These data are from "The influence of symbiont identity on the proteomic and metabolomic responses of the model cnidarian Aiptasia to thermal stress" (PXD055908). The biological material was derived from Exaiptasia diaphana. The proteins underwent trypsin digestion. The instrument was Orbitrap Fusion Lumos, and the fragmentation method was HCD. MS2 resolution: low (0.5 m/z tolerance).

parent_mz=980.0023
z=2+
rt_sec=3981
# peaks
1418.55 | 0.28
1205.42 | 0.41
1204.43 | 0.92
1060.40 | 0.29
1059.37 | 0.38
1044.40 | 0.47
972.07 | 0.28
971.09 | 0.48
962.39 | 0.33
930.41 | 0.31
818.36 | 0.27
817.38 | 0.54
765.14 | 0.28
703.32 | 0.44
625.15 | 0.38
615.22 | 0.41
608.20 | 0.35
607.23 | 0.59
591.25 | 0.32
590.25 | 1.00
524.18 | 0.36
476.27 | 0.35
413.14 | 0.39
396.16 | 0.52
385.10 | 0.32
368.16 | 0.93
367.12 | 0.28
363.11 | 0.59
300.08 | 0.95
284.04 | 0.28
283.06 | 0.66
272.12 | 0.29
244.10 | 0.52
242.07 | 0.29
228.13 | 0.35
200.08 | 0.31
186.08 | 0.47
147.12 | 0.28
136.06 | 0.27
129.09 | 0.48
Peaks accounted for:
  147.12 y1
  363.11 y3
  476.27 y4
  590.25 y5
  703.32 y6
  817.38 y7
  930.41 y8
  1044.40 y9
  1204.43 y10
  1418.55 y12
  186.08 b2
  300.08 b3
  413.14 b4
  129.09 y1-H2O
  283.06 b3-NH3
  396.16 b4-NH3
  524.18 b5-NH3
  625.15 b6-NH3
  272.12 a3
  971.09 prec-H2O 2+
  591.25 y5 isotope
  818.36 y7 isotope
  1205.42 y10 isotope
Candidates:
1. QGNIQTIC[+57.0215]NLNINLSEK (secure)
Modifications: carbamidomethylation on C8
Mass error: +0.5 ppm
Share of listed intensity explained: 63%
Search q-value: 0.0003
Measured neutral mass: 1957.990 Da
Stretches of unproven order: Q1-G2, T6-I7, S15-E16